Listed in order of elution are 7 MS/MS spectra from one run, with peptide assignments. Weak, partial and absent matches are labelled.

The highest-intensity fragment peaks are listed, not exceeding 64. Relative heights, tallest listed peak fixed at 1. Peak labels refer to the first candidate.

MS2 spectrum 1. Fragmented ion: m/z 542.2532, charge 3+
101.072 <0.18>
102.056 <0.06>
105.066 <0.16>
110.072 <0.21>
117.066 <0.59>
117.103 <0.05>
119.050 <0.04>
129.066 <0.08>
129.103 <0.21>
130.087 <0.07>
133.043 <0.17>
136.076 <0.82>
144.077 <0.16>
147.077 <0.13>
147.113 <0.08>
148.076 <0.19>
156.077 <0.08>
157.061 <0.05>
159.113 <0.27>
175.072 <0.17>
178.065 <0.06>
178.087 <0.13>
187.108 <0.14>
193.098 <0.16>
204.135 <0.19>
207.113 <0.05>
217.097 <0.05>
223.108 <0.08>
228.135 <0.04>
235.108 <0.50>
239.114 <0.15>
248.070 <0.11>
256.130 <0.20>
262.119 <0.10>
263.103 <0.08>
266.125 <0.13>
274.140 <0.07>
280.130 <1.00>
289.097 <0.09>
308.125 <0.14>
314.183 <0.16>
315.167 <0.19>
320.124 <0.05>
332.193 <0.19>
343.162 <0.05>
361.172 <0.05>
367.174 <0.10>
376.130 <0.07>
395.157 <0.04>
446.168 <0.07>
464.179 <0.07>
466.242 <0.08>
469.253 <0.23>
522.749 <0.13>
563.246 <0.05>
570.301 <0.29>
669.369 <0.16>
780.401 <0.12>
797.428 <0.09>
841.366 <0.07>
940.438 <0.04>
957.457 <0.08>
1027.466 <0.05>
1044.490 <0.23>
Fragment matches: [(147.113, "y1"), (204.135, "y2"), (332.193, "y3"), (469.253, "y4"), (570.301, "y5"), (669.369, "y6"), (797.428, "y7"), (957.457, "y8"), (1044.490, "y9"), (522.749, "y9^2+"), (308.125, "b2"), (395.157, "b3"), (129.103, "y1-H2O"), (130.087, "y1-NH3"), (187.108, "y2-NH3"), (314.183, "y3-H2O"), (315.167, "y3-NH3"), (780.401, "y7-NH3"), (940.438, "y8-NH3"), (1027.466, "y9-NH3"), (464.179, "b4-H2O"), (563.246, "b5-H2O"), (117.066, "a1"), (280.130, "a2"), (147.077, "internal-SS-CO"), (157.061, "internal-SS-H2O"), (175.072, "internal-SS"), (228.135, "internal-QV"), (239.114, "internal-TH"), (248.070, "internal-SC(cam)"), (256.130, "internal-SSV-H2O"), (266.125, "internal-HQ"), (274.140, "internal-SSV"), (289.097, "internal-C(cam)Q"), (361.172, "internal-SSVS"), (367.174, "internal-THQ"), (376.130, "internal-SC(cam)Q"), (466.242, "internal-QVTH"), (101.072, "imm(Q)"), (110.072, "imm(H)"), (133.043, "imm(C(cam))"), (136.076, "imm(Y)")]
Proposed peptide: (cam)-SYSSVSC(cam)QVTHQGK - moderate

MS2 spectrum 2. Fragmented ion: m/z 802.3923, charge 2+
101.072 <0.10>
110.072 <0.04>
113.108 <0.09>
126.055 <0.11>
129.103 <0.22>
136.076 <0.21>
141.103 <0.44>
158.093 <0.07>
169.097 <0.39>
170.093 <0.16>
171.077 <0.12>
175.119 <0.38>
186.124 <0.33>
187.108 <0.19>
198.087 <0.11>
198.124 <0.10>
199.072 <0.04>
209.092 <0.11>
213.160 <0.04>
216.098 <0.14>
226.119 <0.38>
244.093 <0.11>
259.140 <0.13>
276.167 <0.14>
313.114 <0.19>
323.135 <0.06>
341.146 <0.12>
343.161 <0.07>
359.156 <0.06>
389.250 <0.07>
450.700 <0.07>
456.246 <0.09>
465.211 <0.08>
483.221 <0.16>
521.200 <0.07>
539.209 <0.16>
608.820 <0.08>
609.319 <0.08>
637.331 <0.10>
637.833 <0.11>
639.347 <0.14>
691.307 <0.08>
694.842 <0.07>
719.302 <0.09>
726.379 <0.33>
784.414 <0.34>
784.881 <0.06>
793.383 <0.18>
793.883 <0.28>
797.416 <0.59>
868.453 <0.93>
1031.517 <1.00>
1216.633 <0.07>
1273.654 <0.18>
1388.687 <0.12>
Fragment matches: no assignments
Proposed peptide: no reliable match

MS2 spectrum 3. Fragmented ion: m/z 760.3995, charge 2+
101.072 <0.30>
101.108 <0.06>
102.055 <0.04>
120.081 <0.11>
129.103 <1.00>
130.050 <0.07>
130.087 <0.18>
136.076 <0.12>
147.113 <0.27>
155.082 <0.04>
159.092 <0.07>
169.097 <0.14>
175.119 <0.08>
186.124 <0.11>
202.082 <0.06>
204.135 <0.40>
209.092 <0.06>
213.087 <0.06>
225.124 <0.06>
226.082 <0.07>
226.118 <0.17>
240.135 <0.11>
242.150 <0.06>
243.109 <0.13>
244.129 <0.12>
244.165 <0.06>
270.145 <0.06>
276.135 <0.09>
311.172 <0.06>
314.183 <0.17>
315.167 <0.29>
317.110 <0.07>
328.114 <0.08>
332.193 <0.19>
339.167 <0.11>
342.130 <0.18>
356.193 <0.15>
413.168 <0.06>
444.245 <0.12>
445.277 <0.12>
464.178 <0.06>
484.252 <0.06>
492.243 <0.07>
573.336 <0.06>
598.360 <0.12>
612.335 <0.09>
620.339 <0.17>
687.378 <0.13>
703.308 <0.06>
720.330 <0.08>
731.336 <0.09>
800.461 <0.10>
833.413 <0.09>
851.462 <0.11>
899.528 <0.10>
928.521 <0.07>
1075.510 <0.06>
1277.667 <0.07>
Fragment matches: [(147.113, "y1"), (204.135, "y2"), (332.193, "y3"), (445.277, "y4"), (573.336, "y5"), (687.378, "y6"), (800.461, "y7"), (928.521, "y8"), (244.129, "b2"), (720.330, "b6"), (833.413, "b7"), (1075.510, "b9"), (129.103, "y1-H2O"), (130.087, "y1-NH3"), (186.124, "y2-H2O"), (314.183, "y3-H2O"), (315.167, "y3-NH3"), (226.118, "b2-H2O"), (703.308, "b6-NH3"), (101.108, "a1"), (317.110, "internal-N(deam)SN"), (356.193, "internal-QLN"), (464.178, "internal-N(deam)SNF"), (484.252, "internal-QLNQ"), (101.072, "imm(Q)"), (120.081, "imm(F)")]
Proposed peptide: KN(deam)SNFQLNQLQGK - moderate; or KNSN(deam)FQLNQLQGK - very weak

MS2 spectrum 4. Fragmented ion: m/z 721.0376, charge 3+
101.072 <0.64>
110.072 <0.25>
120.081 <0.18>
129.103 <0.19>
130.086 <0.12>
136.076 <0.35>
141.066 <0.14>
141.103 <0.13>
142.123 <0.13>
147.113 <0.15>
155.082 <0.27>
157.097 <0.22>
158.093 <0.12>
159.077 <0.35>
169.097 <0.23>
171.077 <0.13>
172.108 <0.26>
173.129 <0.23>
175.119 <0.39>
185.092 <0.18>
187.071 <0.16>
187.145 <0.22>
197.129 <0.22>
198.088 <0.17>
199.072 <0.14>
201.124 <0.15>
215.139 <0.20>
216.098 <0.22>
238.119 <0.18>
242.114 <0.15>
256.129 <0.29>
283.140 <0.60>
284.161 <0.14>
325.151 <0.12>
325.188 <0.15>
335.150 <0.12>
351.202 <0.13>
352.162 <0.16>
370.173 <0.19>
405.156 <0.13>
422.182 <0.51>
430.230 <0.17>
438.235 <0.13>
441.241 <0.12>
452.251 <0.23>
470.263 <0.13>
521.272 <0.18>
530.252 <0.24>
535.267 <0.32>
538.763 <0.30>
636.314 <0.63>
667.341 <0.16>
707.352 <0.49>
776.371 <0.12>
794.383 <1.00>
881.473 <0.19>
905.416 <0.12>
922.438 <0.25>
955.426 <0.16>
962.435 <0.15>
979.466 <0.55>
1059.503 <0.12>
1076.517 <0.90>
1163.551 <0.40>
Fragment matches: [(175.119, "y1"), (335.150, "y2"), (422.182, "y3"), (535.267, "y4"), (636.314, "y5"), (707.352, "y6"), (794.383, "y7"), (922.438, "y8"), (979.466, "y9"), (1076.517, "y10"), (538.763, "y10^2+"), (1163.551, "y11"), (215.139, "b2"), (430.230, "b4"), (158.093, "y1-NH3"), (405.156, "y3-NH3"), (776.371, "y7-H2O"), (905.416, "y8-NH3"), (962.435, "y9-NH3"), (530.252, "y10-NH3^2+"), (197.129, "b2-H2O"), (325.188, "b3-H2O"), (667.341, "b7-H2O"), (881.473, "b9-H2O"), (187.145, "a2"), (141.066, "internal-AS-H2O"), (141.103, "internal-PA-CO"), (155.082, "internal-PG"), (157.097, "internal-SP-CO"), (159.077, "internal-AS"), (169.097, "internal-PA"), (173.129, "internal-SL-CO"), (185.092, "internal-SP"), (198.088, "internal-QS-H2O"), (201.124, "internal-SL"), (216.098, "internal-QS"), (238.119, "internal-SPA-H2O"), (242.114, "internal-SPG"), (256.129, "internal-SPA"), (283.140, "internal-PGQ"), (284.161, "internal-VSP"), (370.173, "internal-SPGQ"), (470.263, "internal-PASLT"), (101.072, "imm(Q)")]
Proposed peptide: LTQSPASLTVSPGQSATISC(cam)R - very strong

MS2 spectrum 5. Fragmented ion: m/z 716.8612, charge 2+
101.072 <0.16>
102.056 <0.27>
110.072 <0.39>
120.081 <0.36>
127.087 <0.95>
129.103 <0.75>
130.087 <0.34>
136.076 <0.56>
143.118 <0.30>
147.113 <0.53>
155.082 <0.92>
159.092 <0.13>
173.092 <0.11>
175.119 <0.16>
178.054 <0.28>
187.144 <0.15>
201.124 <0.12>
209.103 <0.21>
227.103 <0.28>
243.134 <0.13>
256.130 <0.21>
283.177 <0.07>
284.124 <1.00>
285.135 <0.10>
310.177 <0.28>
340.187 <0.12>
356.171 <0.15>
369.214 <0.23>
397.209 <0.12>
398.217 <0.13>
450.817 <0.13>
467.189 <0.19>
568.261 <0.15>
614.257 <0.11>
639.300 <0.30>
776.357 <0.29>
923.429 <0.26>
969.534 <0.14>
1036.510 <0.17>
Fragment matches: [(147.113, "y1"), (310.177, "y2"), (568.261, "y4"), (639.300, "y5"), (776.357, "y6"), (923.429, "y7"), (1036.510, "y8"), (155.082, "b2"), (284.124, "b3"), (397.209, "b4"), (129.103, "y1-H2O"), (130.087, "y1-NH3"), (127.087, "a2"), (256.130, "a3"), (369.214, "a4"), (209.103, "internal-HA"), (227.103, "internal-PE"), (243.134, "internal-EL"), (285.135, "internal-FH"), (340.187, "internal-PEL"), (356.171, "internal-FHA"), (398.217, "internal-LFH"), (467.189, "internal-HAEE"), (102.056, "imm(E)"), (110.072, "imm(H)"), (120.081, "imm(F)"), (136.076, "imm(Y)")]
Proposed peptide: GPELLFHAEEYK - very strong

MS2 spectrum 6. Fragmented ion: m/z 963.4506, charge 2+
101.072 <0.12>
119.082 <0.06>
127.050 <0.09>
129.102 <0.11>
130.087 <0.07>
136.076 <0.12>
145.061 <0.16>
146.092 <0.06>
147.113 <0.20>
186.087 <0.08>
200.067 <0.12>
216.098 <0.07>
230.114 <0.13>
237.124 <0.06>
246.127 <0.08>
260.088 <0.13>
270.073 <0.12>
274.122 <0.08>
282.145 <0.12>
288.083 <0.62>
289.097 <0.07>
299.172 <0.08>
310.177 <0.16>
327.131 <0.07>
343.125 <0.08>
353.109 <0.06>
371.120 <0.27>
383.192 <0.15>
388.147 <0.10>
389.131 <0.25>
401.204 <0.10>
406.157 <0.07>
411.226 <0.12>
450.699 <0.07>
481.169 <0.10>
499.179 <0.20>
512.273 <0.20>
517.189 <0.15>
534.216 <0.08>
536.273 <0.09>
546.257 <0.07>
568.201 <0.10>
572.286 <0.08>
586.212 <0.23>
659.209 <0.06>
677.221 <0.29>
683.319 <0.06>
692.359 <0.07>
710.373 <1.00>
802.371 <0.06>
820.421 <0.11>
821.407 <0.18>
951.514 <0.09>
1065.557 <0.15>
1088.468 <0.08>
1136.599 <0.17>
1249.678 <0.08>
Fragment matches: [(147.113, "y1"), (310.177, "y2"), (411.226, "y3"), (512.273, "y4"), (710.373, "y6"), (951.514, "y8"), (1065.557, "y9"), (1136.599, "y10"), (1249.678, "y11"), (288.083, "b2"), (389.131, "b3"), (517.189, "b4"), (677.221, "b5"), (1088.468, "b9"), (129.102, "y1-H2O"), (130.087, "y1-NH3"), (692.359, "y6-H2O"), (820.421, "y7-H2O"), (821.407, "y7-NH3"), (270.073, "b2-H2O"), (371.120, "b3-H2O"), (499.179, "b4-H2O"), (659.209, "b5-H2O"), (145.061, "a1"), (260.088, "a2"), (186.087, "internal-AN"), (230.114, "internal-TQ"), (246.127, "internal-C(cam)L-CO"), (274.122, "internal-C(cam)L"), (289.097, "internal-QC(cam)"), (299.172, "internal-LAN"), (401.204, "internal-PTTT"), (101.072, "imm(Q)"), (136.076, "imm(Y)")]
Proposed peptide: (cam)-DDTQC(cam)LANLQPTTTYK - moderate

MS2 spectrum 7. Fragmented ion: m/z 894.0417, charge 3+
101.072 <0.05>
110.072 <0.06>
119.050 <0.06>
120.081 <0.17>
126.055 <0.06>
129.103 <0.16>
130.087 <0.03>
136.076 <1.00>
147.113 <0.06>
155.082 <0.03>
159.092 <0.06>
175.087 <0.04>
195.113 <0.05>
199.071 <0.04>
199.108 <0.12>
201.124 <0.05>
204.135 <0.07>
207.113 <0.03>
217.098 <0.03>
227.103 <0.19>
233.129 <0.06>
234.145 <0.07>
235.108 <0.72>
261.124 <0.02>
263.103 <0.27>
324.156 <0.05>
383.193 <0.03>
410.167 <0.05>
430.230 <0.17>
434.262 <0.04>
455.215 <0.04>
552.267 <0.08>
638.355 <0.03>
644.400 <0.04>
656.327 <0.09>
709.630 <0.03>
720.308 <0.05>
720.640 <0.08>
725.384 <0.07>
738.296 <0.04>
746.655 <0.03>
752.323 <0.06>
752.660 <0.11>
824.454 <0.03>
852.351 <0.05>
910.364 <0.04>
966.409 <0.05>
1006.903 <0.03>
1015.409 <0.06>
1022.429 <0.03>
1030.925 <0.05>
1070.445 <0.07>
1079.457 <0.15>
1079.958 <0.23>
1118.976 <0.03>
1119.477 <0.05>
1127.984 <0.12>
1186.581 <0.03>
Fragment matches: [(147.113, "y1"), (204.135, "y2"), (430.230, "y4"), (656.327, "y6"), (738.296, "y12^2+"), (852.351, "y14^2+"), (966.409, "y16^2+"), (1030.925, "y17^2+"), (1079.457, "y18^2+"), (1127.984, "y19^2+"), (752.323, "y19^3+"), (263.103, "b2"), (129.103, "y1-H2O"), (130.087, "y1-NH3"), (1070.445, "y18-H2O^2+"), (1118.976, "y19-H2O^2+"), (1119.477, "y19-NH3^2+"), (235.108, "a2"), (195.113, "internal-PP"), (199.108, "internal-PE-CO"), (227.103, "internal-PE"), (233.129, "internal-YP-CO"), (261.124, "internal-YP"), (324.156, "internal-PPE"), (455.215, "internal-PEID"), (552.267, "internal-PPEID"), (101.072, "imm(Q)"), (110.072, "imm(H)"), (120.081, "imm(F)"), (136.076, "imm(Y)"), (159.092, "imm(W)"), (752.660, "y19^3+ isotope"), (1079.958, "y18^2+ isotope")]
Proposed peptide: DFYPPEIDVEWQSNEHPEPEGK plus a calcium ion in place of two protons (+37.947 Da), site not determined - strong

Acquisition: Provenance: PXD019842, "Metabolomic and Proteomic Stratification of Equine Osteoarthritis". The sample derives from Equus caballus. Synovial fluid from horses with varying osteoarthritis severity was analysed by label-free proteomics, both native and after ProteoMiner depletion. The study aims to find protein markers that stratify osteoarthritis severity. Conditions of this sample: material: synovial fluid; extract: native (no depletion). Proteolysis: trypsin. Spectra from Q Exactive.